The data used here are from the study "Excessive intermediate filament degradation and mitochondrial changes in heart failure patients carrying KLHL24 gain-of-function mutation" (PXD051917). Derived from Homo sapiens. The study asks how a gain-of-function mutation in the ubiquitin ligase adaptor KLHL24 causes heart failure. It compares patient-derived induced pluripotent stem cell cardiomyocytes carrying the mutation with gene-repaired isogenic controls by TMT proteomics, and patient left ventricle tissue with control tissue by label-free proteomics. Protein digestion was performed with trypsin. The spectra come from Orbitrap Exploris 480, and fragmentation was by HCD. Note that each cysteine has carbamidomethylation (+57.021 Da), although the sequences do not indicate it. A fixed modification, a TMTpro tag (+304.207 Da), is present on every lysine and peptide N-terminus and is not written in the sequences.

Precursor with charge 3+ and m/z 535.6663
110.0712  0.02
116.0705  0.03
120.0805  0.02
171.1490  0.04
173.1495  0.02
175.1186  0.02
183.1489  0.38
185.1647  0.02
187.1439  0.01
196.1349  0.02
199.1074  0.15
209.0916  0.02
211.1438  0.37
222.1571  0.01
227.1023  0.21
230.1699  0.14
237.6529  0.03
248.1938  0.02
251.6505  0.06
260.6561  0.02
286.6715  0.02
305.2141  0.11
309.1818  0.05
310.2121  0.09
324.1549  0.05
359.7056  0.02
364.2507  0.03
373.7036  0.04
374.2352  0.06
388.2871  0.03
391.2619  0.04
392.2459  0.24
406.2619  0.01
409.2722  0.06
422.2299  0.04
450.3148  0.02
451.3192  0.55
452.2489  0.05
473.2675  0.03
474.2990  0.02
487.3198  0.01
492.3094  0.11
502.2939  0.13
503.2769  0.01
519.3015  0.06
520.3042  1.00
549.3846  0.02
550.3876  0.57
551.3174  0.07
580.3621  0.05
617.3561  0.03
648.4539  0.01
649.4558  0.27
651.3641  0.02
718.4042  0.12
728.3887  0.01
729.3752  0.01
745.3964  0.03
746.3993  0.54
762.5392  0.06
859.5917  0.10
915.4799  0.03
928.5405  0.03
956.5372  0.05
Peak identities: 451.32 y1, 550.39 y2, 649.46 y3, 762.54 y4, 859.59 y5, 392.25 b1, 520.30 b2, 617.36 b3, 746.40 b4, 956.54 b6, 502.29 b2-H2O, 503.28 b2-NH3, 728.39 b4-H2O, 729.38 b4-NH3, 364.25 a1, 492.31 a2, 718.40 a4, 928.54 a6, 183.15 int. PL-CO, 199.11 int. PE-CO, 209.09 int. PE-H2O, 211.14 int. PL, 227.10 int. PE, 310.21 int. PLV, 324.15 int. PEP, 305.21 intact tag
Likeliest peptide: SQPEPLVVK, 0.99
Modified residues: only the fixed ones | Molecular formula: C61[13C]14H127N13[15N]4O20 | Theoretical neutral mass: 1603.9794 Da | Share of listed intensity explained: 81% | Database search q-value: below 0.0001 | Species: Homo sapiens